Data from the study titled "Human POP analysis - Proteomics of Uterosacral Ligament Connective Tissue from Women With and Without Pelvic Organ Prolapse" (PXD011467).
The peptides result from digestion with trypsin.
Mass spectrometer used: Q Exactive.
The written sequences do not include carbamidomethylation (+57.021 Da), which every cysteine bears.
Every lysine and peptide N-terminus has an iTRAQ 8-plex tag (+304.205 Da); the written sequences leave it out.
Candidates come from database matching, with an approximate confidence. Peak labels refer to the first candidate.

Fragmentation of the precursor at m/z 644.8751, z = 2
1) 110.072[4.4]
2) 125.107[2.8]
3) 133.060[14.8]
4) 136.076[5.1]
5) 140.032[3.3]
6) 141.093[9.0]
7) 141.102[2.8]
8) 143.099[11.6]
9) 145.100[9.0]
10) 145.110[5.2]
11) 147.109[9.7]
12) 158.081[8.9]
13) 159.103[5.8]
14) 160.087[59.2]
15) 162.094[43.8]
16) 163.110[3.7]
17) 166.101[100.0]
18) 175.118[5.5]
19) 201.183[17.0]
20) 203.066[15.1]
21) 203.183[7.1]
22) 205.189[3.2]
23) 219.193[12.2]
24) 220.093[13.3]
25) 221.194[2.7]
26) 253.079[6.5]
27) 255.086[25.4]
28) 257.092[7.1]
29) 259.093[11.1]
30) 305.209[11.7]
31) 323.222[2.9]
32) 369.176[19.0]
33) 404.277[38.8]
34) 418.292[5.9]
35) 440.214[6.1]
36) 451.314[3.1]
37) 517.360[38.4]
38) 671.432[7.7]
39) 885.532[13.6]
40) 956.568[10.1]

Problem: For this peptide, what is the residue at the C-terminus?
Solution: Asparagine (N)

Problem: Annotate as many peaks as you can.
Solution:
133.060 → y1 +N
220.093 → y2 +S
404.277 → b1 +V
517.360 → b2 +L
671.432 → b4 +PG
885.532 → b6 +VD
956.568 → b7 +A
203.066 → y2-NH3
369.176 → int PGVD
440.214 → int PGVDA

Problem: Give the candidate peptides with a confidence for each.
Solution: VLPGVDALSN, probability 0.99

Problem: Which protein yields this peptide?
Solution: Phosphoglycerate kinase 1 (PGK1, P00558), residues 407 to 416.